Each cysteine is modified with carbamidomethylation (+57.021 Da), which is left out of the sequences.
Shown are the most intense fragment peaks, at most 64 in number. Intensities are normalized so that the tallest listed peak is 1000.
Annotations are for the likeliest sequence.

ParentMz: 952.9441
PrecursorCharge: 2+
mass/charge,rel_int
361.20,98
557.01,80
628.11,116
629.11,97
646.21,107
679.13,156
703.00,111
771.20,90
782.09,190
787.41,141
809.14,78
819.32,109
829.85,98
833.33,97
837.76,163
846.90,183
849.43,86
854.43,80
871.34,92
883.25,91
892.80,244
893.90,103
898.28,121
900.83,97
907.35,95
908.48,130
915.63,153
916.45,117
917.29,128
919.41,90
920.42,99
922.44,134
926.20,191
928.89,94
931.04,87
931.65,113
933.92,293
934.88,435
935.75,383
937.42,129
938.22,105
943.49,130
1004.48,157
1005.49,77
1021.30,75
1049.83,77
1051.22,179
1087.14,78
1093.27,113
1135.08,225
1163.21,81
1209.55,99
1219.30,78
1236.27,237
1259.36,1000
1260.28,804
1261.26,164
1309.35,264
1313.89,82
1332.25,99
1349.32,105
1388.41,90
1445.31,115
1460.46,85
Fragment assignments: 1259.36 (y12), 1260.28 (y12 M+1), 846.90 (y16 2+), 1004.48 (y9), 646.21 (b6), 361.20 (y3), 883.25 (b9-H2O), 1388.41 (b13 or y13), 1005.49 (y9 M+1)
First choice: VLSCGEPGTWDEGGVSVR (prob. 0.90)
Modified residues: only the fixed ones; Elemental formula: C80H125N23O29S; Bonds covered: 4 of 17; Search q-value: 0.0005; Taxon: Ceratopteris richardii; Observed mass: 1903.874 Da

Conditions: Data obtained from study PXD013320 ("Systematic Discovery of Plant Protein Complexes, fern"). The sample comes from Ceratopteris richardii. Sample details: run type: fraction series; material: frond extract; extract: native extract, size exclusion chromatography. The proteins underwent trypsin digestion. Instrument for these spectra: Orbitrap Fusion. Expect fragment mass errors of up to 0.5 m/z.